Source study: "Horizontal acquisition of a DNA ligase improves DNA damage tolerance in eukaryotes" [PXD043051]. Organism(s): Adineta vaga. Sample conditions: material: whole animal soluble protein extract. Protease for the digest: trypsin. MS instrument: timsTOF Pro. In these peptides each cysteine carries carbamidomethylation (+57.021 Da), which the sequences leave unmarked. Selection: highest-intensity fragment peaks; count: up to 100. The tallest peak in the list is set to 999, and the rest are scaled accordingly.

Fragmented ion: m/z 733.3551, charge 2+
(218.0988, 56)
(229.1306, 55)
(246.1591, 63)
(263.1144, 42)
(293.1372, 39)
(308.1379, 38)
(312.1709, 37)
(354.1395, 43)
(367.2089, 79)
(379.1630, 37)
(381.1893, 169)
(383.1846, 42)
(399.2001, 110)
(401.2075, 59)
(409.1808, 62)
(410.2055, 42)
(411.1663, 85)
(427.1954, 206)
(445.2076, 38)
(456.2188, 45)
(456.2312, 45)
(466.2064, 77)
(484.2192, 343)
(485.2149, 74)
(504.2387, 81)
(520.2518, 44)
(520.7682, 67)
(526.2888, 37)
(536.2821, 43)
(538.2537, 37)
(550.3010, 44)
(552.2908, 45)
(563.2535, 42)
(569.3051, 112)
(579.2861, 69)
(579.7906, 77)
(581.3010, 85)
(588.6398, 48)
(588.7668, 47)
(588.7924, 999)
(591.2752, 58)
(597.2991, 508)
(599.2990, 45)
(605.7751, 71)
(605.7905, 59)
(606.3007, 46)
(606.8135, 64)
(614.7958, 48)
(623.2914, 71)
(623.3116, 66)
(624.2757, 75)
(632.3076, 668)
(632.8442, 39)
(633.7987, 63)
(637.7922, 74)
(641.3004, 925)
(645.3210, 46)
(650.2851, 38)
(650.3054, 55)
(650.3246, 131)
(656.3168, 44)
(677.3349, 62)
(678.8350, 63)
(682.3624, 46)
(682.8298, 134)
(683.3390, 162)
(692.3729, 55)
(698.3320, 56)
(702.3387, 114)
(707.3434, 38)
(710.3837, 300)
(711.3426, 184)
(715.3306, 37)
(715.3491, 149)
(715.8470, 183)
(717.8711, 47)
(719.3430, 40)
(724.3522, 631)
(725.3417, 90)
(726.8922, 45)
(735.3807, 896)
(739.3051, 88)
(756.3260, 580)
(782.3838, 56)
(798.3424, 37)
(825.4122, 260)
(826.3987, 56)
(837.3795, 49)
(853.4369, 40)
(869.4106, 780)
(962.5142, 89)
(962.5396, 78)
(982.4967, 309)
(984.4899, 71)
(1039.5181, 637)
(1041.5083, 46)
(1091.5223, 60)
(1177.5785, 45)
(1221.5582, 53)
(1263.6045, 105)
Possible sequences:
  TTSHGILDHEEAR	99%
Molecular formula: C60H96N20O23
Calculated monoisotopic mass: 1464.6957 Da
Backbone bonds with an ion: 11 of 12
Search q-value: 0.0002
Neutral mass: 1464.696 Da
Residues whose order the peaks leave open: A12-R13
Assignments:
y2-NH3 229.1306
y2 246.1591
a4 399.2001
b4-H2O 409.1808
b4 427.1954
a5 456.2188
b5-H2O 466.2064
b5 484.2192
y4 504.2387
a6 569.3051
b6-H2O 579.2861
y10-H2O^2+ 579.7906
y10^2+ 588.7924
b6 597.2991
y5-H2O 623.2914
y5-NH3 624.2757
y11^2+ 632.3076
y5 641.3004
y12^2+ 682.8298
b7-H2O 692.3729
b7 710.3837
prec-H2O^2+ 724.3522
y6-NH3 739.3051
y6 756.3260
b8 825.4122
y7 869.4106
y8 982.4967
y9 1039.5181
b10 1091.5223
y11 1263.6045